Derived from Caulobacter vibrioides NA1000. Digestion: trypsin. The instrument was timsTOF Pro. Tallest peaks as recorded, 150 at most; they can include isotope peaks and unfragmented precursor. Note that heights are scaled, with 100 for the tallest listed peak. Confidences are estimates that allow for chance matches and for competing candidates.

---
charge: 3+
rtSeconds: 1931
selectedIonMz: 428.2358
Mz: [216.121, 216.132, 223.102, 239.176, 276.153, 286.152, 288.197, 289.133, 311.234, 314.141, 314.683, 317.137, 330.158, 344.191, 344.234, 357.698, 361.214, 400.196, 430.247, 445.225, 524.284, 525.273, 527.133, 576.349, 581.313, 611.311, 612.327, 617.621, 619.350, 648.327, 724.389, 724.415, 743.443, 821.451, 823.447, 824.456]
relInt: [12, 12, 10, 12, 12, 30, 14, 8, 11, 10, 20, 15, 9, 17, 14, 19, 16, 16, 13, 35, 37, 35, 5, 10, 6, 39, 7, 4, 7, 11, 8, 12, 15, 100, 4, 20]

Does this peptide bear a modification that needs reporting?
Modifications to report: none.

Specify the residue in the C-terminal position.
It is arginine (R).

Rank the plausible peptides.
WFKPISYSVR (confidence 0.99)

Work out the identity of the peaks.
361.214 [y3], 524.284 [y4], 611.311 [y5], 724.389 [y6], 821.451 [y7], 344.191 [y3-17], 445.225 [b3-17]

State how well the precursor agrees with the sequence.
Against the calculated m/z of 428.2363, the error is -1.1 ppm.